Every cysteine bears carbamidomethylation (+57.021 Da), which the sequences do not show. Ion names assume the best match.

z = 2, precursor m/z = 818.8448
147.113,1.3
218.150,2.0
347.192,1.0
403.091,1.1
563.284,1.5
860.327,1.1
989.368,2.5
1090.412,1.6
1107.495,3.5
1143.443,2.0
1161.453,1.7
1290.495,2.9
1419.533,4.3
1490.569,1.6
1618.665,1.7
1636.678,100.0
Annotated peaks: y1 147.113, y2 218.150, y3 347.192, y10 1107.495, b8 860.327, b9 989.368, b10 1090.412, b11 1161.453, b12 1290.495, b13 1419.533, b14 1490.569, b11-H2O 1143.443, prec 1636.678
Possible peptides: {"M[Oxidation]ED[Dehydrated]GVGCLETAEEAK": "low, 45%", "M[Oxidation]E[Dehydrated]DGVGCLETAEEAK": "low, 40%"}

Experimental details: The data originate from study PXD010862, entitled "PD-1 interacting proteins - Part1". Sample from Mus musculus. The study identifies proteins interacting with the coinhibitory receptor PD-1 in primary mouse CD4+ effector T cells by affinity purification of endogenously Twin-Strep-tagged PD-1 followed by mass spectrometry. Cells from PD-1-OST knock-in mice and from wild-type control mice were left unstimulated or treated with pervanadate for 2, 5 or 15 min, in three independent biological replicates. The sample: material: CD4+ effector T cells; extract: Strep-Tactin affinity purification of PD-1 complexes. The peptides result from digestion with trypsin. The instrument used was Orbitrap Fusion Lumos. Multiply charged fragments may be listed at their singly charged m/z, since the data were charge-deconvoluted.